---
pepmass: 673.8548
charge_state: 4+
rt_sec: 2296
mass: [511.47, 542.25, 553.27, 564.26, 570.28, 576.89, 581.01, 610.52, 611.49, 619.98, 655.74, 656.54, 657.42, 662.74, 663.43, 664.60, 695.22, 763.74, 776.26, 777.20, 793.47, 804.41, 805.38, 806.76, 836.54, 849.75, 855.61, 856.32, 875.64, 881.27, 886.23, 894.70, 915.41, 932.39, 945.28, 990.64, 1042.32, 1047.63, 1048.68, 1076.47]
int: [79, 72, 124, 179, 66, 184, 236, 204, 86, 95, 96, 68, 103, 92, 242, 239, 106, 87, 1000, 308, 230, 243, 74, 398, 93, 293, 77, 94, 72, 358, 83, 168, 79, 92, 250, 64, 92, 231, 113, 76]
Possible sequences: {"AARLVVPEEVRWSGPLQFDHEEK": "90%"}
Calculated mass: 2691.3769 Da | Precursor mass error: +4.9 ppm | Intensity explained: 66% | Residues the ladder does not order: A1-V5, P7-E8, V10-G14, P15-L16
Marked peaks:
776.26	b14++
806.76	b21+++
881.27	b16++
849.75	b22+++
945.28	b17++
804.41	y6+
1047.63	b10-NH3+
610.52	b6+
576.89	y14+++
1048.68	b10-NH3+ iso1
695.22	y17+++ or b12-H2O++
657.42	y5+
619.98	y15+++
836.54	b8+
1042.32	y17++
932.39	y7+
763.74	b20+++
611.49	b6+ iso1
915.41	y7-NH3+
511.47	b5+
855.61	y14-H2O++
1076.47	b19++
805.38	y6+ iso1
542.25	y4+

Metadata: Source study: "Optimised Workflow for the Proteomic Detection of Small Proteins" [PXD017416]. Sample from Bacillus subtilis subsp. subtilis str. 168. Sample details: strain: 168 trp+; material: cells (intracellular proteins); extract: Lys-C digest; method: LTQ Orbitrap Elite, CID. Acquired with CID fragmentation. Fragment m/z values are accurate only to about 0.5.